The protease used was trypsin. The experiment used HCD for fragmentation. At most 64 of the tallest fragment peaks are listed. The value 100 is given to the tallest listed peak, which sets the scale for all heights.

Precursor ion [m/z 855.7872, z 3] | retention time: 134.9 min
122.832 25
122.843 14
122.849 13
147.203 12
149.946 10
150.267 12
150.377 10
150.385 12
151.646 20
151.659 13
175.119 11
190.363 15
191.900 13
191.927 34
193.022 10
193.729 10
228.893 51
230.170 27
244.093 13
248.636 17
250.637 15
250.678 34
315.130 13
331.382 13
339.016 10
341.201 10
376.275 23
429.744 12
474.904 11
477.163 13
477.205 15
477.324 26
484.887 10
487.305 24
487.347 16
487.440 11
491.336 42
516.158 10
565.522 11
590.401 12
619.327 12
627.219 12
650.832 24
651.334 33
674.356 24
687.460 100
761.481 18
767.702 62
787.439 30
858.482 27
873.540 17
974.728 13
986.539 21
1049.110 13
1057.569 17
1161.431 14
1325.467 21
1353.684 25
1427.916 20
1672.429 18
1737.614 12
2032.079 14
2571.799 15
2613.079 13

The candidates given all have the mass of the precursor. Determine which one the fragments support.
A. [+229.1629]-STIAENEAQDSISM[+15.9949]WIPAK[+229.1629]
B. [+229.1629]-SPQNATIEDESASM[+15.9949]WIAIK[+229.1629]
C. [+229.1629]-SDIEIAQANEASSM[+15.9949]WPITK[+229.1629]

Best fit: C
The number of matched b and y ions is 1 for A, 1 for B and 10 for C.

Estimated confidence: very likely
Fragment matches: 230.170 [cleaved tag] | 315.130 [int ANE] | 376.275 [y1] | 477.324 [y2] | 590.401 [y3] | 674.356 [b4] | 687.460 [y4] | 787.439 [b5] | 858.482 [b6] | 873.540 [y5] | 986.539 [b7] | 1057.569 [b8] | 1353.684 [b11-H2O]